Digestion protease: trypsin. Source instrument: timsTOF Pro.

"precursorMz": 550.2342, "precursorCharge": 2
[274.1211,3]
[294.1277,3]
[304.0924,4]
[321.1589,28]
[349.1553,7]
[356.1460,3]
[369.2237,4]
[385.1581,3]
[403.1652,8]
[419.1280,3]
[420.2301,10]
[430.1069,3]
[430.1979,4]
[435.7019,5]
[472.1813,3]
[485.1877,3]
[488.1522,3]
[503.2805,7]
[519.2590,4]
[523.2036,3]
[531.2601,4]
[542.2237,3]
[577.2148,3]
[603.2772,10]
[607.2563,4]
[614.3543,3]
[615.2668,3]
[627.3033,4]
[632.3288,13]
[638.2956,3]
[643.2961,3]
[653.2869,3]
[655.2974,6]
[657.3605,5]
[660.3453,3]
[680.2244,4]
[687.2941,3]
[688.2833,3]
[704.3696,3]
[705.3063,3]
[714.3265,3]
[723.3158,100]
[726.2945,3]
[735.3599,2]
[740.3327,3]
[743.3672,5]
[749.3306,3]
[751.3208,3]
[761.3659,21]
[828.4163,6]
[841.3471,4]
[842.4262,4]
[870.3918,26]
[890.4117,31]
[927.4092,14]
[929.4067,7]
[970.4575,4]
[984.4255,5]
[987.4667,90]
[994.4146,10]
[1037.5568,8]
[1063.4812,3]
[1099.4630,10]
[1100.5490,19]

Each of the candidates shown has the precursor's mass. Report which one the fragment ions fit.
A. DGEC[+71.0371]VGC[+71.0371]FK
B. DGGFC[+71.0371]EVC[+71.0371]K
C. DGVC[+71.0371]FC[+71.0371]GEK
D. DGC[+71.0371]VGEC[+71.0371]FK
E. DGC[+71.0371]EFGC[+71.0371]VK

DGGFC[+71.0371]EVC[+71.0371]K, choice B.

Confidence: very high, 99%
Annotated peaks: {"y(2)": 321.16, "internal-C[+71.0371]EV": 403.17, "y(3)": 420.23, "y(6)++": 435.70, "y(4)-H2O": 531.26, "internal-C[+71.0371]EVC[+71.0371]": 577.21, "b(6)": 680.22, "y(5)-H2O": 705.31, "y(5)": 723.32, "y(6)": 870.39, "y(7)": 927.41, "y(8)": 984.43, "prec": 1099.46}